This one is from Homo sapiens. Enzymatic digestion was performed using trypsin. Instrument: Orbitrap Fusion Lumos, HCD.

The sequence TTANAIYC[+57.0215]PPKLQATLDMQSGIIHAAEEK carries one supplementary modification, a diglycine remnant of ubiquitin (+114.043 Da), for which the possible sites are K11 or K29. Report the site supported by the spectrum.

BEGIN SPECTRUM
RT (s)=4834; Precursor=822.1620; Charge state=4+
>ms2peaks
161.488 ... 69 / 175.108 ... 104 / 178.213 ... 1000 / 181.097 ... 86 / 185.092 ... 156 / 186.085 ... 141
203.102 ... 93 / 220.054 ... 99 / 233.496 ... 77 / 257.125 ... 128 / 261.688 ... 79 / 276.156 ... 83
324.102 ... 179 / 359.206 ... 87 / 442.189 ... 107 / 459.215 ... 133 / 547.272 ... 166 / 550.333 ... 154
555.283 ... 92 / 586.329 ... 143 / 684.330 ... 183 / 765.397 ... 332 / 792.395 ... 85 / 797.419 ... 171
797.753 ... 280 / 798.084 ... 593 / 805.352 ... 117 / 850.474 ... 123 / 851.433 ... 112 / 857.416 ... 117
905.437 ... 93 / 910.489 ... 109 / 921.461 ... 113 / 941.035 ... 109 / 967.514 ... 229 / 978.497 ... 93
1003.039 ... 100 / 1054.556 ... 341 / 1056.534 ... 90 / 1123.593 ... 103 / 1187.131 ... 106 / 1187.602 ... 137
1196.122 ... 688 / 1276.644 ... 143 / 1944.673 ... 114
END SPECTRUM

Fits K11, not K29: y6 at 684.330, y9 at 967.514 and y10 at 1054.556. It is on K11, making the peptide TTANAIYC[+57.0215]PPK[+114.0429]LQATLDMQSGIIHAAEEK.

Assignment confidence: 0.99
Fragment annotation: 175.108 [a2] | 185.092 [b2-H2O] | 186.085 [int. AN] | 203.102 [b2] | 257.125 [int. ANA] | 276.156 [y2] | 324.102 [int. YC[+57.0215]] | 442.189 [b5-NH3] | 459.215 [b5] | 547.272 [y5] | 550.333 [int. PPK[+114.0429]L] | 555.283 [b6-NH3] | 684.330 [y6] | 765.397 [y20^3+] | 797.419 [y7] | 797.753 [y21^3+] | 798.084 [y21^3+ M+1] | 857.416 [y16^2+] | 905.437 [y23^3+] | 910.489 [y8] | 921.461 [y17^2+] | 967.514 [y9] | 978.497 [b17-NH3^2+] | 1054.556 [y10] | 1187.131 [y21-H2O^2+] | 1187.602 [y21-NH3^2+] | 1196.122 [y21^2+]